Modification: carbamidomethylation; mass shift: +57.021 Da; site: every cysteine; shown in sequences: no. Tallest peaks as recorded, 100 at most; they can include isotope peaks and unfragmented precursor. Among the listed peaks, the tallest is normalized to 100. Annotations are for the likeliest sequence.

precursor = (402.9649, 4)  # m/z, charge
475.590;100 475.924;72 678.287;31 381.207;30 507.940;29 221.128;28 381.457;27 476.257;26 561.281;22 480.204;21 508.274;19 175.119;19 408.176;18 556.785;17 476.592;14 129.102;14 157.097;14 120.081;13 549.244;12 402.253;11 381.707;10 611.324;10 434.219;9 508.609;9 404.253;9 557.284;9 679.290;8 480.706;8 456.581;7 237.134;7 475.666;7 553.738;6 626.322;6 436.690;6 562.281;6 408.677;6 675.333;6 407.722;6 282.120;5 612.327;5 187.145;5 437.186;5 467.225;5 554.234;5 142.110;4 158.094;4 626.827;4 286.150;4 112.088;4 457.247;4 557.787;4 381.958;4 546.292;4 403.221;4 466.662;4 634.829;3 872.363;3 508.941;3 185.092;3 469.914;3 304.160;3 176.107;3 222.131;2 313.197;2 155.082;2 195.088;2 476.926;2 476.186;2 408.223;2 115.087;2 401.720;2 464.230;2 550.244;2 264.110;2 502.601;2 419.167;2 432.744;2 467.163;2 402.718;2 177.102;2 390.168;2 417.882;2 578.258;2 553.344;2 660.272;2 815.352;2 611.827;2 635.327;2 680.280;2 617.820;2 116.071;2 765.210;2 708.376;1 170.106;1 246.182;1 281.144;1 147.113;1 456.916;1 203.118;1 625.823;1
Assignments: 175.119 = y1, 464.230 = y4, 561.281 = y5, 281.144 = y5++, 407.722 = y7++, 556.785 = y10++, 634.829 = y11++, 456.581 = y12+++, 475.590 = y13+++, 507.940 = y14+++, 381.207 = y14++++, 185.092 = b2, 158.094 = y1-NH3, 626.322 = y11-NH3++, 157.097 = a2, 313.197 = int GVR, 112.088 = immonium R-NH3, 381.457 = y14++++ isotope, 381.707 = y14++++ 2nd isotope, 381.958 = y14++++ 3rd isotope, 408.223 = y7++ isotope, 456.916 = y12+++ isotope, 475.924 = y13+++ isotope, 476.257 = y13+++ 2nd isotope, 476.592 = y13+++ 3rd isotope, 508.274 = y14+++ isotope, 508.609 = y14+++ 2nd isotope, 508.941 = y14+++ 3rd isotope, 557.284 = y10++ isotope, 557.787 = y10++ 2nd isotope, 562.281 = y5 isotope, 626.827 = y11-NH3++ isotope, 635.327 = y11++ isotope
First choice: SPGVRPSNPRPGTMR
Certainty: almost certain
Molecular formula: C66H113N25O20S | Mass error: -0.6 ppm | Source protein: Son of sevenless homolog 1 (SOS1, Q07889) | Protein positions: 1037-1051 | Organism: Homo sapiens

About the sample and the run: The specimen is from Homo sapiens. The sample: material: cells; genotype: EGFR S1039A; extract: EGFR immunoprecipitate; method: AP-MS, Q Exactive. Proteolytic enzyme: trypsin. Fragmentation mode: HCD.